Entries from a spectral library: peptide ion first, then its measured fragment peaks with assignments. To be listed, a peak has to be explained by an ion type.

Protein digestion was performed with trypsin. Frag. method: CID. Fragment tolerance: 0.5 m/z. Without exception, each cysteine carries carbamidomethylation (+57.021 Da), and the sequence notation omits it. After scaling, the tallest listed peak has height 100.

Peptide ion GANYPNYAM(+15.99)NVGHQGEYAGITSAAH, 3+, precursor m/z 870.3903
378.24,4 a4
406.31,4 b4
656.28,3 y7
699.92,4 y14 2+
827.77,5 y23 3+
860.43,2 b16 2+
915.74,5 y18 2+
977.61,8 b18 2+
1062.66,4 b20 2+
1093.64,4 y21-H2O 2+
1102.87,100 y21 2+
1183.98,2 y22 2+
Assignment confidence: 98%